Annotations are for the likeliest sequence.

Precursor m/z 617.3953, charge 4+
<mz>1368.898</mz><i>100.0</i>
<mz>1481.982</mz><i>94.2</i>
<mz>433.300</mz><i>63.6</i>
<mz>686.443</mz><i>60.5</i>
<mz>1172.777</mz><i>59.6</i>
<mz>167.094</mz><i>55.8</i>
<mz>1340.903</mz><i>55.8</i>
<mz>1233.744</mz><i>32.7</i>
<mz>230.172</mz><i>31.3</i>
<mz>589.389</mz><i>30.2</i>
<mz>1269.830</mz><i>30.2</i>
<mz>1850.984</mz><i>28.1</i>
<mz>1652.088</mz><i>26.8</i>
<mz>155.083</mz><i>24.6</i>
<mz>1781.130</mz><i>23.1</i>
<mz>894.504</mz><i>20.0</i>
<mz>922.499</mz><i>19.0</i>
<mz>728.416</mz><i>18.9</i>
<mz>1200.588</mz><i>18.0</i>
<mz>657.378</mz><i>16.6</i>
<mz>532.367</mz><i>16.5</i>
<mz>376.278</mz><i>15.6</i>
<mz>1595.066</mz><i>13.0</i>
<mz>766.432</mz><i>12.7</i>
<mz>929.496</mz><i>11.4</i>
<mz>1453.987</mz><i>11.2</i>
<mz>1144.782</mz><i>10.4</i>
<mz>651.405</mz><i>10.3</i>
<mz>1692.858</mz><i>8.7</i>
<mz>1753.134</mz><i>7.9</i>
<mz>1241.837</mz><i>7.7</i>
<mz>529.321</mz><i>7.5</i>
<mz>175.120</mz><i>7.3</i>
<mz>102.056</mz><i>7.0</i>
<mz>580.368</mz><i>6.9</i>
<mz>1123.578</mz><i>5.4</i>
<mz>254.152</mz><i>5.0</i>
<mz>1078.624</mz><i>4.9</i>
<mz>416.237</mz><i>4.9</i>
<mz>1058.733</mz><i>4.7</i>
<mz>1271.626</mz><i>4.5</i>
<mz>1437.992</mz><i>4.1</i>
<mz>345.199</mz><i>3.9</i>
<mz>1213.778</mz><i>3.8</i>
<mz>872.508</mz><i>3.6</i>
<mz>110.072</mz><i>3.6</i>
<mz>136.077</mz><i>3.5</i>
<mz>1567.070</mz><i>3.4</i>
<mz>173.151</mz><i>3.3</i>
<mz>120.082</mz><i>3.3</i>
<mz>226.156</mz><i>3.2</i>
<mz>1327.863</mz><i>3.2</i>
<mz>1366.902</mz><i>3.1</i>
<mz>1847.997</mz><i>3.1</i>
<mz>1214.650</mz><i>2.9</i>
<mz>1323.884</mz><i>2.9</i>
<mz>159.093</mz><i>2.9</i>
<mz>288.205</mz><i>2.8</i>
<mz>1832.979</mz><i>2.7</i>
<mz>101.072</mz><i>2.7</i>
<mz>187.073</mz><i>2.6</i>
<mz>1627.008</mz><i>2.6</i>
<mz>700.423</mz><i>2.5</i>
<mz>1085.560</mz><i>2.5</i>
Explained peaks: 102.056 -> immonium E, 155.083 -> internal-PG, 187.073 -> internal-GE, 230.172 -> whole tag, 254.152 -> internal-PGV, 376.278 -> y1, 433.300 -> y2, 532.367 -> y3, 589.389 -> y4, 686.443 -> y5, 872.508 -> y7, 1058.733 -> b3, 1144.782 -> a4, 1172.777 -> b4, 1241.837 -> a5, 1269.830 -> b5, 1340.903 -> a6, 1368.898 -> b6, 1453.987 -> a7, 1481.982 -> b7, 1567.070 -> a8, 1595.066 -> b8, 1652.088 -> b9, 1753.134 -> a10, 1781.130 -> b10
Matches:
#1 (+229.16)-K(+229.16)K(+229.16)NNPVLIGEPGVGK(+229.16) (confidence 0.99)
PTMs: a TMT 6/10/11-plex tag on the N-terminus, a TMT 6/10/11-plex tag on K1, a TMT 6/10/11-plex tag on K2 and a TMT 6/10/11-plex tag on K15
Bond coverage: 12 of 14
From protein: ATP-dependent Clp protease ATP-binding subunit (clpC2, Q0K1F3)
Organism: Cupriavidus necator

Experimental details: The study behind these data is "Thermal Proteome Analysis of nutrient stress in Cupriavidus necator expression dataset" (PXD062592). The specimen is from Cupriavidus necator H16. The sample: strain: H16; material: cells. Digestion: trypsin. Mass spectrometer: Q Exactive. Fragment m/z values are singly charged equivalents where a charge could be assigned, and as recorded otherwise.